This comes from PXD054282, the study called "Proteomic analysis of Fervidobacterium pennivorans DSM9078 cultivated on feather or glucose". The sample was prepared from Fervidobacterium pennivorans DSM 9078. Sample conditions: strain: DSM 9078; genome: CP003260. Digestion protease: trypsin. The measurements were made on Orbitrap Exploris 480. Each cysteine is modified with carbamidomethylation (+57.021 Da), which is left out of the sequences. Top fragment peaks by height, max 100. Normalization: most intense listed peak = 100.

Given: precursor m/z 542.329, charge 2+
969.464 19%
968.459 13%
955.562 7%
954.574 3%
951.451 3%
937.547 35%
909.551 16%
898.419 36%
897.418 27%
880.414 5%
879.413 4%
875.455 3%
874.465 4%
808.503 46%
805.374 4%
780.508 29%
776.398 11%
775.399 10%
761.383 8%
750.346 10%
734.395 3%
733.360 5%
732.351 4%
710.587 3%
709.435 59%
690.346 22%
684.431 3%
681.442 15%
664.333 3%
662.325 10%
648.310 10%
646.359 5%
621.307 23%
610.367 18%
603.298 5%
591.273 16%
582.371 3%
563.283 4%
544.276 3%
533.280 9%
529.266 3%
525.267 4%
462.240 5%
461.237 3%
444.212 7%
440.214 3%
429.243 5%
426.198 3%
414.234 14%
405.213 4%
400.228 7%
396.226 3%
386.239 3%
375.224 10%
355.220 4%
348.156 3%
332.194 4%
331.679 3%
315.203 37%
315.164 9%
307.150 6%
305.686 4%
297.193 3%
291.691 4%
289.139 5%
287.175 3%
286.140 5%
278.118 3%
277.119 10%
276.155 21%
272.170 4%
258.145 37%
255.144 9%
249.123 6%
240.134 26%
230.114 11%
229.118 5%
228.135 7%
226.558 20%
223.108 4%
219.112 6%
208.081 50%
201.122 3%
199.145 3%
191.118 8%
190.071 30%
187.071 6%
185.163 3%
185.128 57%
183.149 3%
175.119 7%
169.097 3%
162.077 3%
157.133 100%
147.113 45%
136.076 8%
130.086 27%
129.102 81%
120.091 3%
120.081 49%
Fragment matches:
129.102  y1-H2O
130.086  y1-NH3
147.113  y1
258.145  y2-H2O
276.155  y2
305.686  b6 2+
355.220  b7 2+
375.224  y3
400.228  b4
582.371  a6
610.367  b6
681.442  a7
684.431  y6
709.435  b7
780.508  a8
808.503  b8
909.551  a9
937.547  b9
Leading candidate: SGVRPIVVEK
Reliability: secure
Modifications: none
Backbone bonds with an ion: 5 of 9
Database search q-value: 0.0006